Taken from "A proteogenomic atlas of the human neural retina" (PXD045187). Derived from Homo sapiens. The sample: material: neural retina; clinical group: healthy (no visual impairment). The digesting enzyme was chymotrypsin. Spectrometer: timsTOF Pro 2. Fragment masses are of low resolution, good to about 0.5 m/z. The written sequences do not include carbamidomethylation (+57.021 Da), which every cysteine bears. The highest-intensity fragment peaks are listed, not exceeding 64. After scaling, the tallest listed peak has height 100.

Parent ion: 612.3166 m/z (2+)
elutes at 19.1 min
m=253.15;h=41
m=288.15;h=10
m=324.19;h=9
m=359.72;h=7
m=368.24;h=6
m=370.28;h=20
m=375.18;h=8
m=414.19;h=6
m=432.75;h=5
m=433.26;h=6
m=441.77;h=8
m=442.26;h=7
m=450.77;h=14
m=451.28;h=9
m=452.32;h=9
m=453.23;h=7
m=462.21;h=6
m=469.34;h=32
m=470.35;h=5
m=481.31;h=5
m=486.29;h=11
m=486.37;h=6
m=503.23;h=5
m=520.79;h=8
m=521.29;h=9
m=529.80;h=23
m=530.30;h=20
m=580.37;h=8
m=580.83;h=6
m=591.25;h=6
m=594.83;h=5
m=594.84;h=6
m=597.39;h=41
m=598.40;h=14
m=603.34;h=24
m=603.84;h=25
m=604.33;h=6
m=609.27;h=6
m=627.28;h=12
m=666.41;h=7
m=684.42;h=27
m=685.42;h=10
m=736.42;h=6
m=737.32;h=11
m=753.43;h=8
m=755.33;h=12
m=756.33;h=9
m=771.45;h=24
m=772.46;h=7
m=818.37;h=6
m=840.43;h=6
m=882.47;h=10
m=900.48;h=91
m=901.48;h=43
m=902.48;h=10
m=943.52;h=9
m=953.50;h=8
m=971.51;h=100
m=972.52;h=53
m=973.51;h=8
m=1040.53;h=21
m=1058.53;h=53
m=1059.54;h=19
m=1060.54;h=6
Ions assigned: 253.15: y2 | 324.19: y3 | 370.28: b3 | 450.77: b8++ | 451.28: b4-H2O | 453.23: y4 | 469.34: b4 | 470.35: b4 isotope | 486.29: b9++ | 529.80: b10++ | 580.37: b5-NH3 | 597.39: b5 | 598.40: b5 isotope | 603.34: precursor-H2O++ | 609.27: y6-H2O | 627.28: y6 | 666.41: b6-H2O | 684.42: b6 | 685.42: b6 isotope | 737.32: y7-H2O | 753.43: b7-H2O | 755.33: y7 | 771.45: b7 | 772.46: b7 isotope | 882.47: b8-H2O | 900.48: b8 | 901.48: b8 isotope | 943.52: a9 | 953.50: b9-H2O | 971.51: b9 | 972.52: b9 isotope | 1040.53: b10-H2O | 1058.53: b10 | 1059.54: b10 isotope
Putative peptide: KIQVQSSEASF (prob. 0.99)
PTMs: none
Molecular formula: C53H86N14O19
Monoisotopic mass: 1222.6194 Da
Precursor mass error: -0.6 ppm
Cleavages seen: 8 of 10
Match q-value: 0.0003
From protein: A-kinase anchor protein 12 (AKAP12, Q02952)
Residues: 1409-1419
Observed mass: 1222.619 Da
Specificity: one end was not made by the enzyme
Order not shown by the fragments: K1-Q3